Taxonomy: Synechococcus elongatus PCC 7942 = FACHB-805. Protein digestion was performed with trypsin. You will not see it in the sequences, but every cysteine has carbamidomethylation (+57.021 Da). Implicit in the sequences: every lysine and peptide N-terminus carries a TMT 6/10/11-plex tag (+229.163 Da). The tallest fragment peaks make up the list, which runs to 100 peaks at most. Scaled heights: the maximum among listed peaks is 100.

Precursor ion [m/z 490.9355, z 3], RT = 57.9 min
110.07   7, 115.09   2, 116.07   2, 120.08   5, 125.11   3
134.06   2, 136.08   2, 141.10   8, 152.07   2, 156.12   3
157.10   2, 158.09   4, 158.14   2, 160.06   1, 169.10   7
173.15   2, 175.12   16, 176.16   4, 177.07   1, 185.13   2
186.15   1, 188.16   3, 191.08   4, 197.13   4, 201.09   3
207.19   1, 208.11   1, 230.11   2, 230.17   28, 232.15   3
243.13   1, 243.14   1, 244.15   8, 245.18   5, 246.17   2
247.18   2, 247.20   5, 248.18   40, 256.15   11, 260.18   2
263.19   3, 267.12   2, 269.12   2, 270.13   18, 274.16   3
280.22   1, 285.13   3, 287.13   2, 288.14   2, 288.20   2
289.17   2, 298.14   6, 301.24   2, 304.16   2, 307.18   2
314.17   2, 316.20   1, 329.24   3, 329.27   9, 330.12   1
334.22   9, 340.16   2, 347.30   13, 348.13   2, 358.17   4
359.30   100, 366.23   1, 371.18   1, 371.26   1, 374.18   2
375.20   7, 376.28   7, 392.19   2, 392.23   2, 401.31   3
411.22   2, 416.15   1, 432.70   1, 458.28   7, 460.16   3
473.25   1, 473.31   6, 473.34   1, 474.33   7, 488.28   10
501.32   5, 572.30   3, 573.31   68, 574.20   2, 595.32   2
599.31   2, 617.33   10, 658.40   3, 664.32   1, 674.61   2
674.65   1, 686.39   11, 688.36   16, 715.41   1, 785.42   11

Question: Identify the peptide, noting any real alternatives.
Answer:
1. VEDIPAEIAER | near certain, 99%

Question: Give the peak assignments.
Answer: y1 (175.12), y2 (304.16), y3 (375.20), y4 (488.28), y5 (617.33), y6 (688.36), y7 (785.42), b1 (329.24), b2 (458.28), b3 (573.31), b4 (686.39), y1-NH3 (158.09), y2-NH3 (287.13), y3-NH3 (358.17), y5-H2O (599.31), a1 (301.24), a4 (658.40), int PAE (298.14), int AEI (314.17), int IPAE (411.22), intact tag (230.17)